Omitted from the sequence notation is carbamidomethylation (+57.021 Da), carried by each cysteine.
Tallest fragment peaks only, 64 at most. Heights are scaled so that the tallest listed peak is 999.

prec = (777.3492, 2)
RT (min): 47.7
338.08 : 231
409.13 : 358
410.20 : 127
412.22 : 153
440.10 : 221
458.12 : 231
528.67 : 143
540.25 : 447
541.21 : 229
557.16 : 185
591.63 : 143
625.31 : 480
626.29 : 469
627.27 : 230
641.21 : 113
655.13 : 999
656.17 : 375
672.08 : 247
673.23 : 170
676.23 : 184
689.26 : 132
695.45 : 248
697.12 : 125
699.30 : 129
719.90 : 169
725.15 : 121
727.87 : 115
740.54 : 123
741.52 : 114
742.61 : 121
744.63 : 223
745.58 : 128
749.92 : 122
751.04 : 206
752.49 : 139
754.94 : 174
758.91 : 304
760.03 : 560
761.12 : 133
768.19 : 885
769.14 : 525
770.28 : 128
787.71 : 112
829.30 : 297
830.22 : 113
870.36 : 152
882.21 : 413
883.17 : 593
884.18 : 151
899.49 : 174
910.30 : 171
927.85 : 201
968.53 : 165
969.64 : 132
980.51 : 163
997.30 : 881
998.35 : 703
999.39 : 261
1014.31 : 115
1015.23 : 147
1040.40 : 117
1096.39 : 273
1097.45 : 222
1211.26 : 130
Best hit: VGADDVDNIDMAYR, firm
PTMs: none
Chemical formula: C64H100N18O25S
Matched intensity: 38%
Bond coverage: 9 of 13
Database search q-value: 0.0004
Residues the ladder does not order: A3-D5, N8-I9, Y13-R14
Interpreted peaks: y2 (338.08), y3 (409.13), y3 isotope (410.20), b5-H2O (440.10), b5 (458.12), y4 (540.25), b6 (557.16), y5 (655.13), y5 isotope (656.17), b7 (672.08), y12 2+ (699.30), y13 2+ (727.87), y7 (882.21), y8 (997.30), y8 isotope (998.35), b10 (1014.31), y9 (1096.39), y9 isotope (1097.45)

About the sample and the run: Digestion protease: trypsin. Ions fragmented via CID. Fragment tolerance: 0.5 m/z.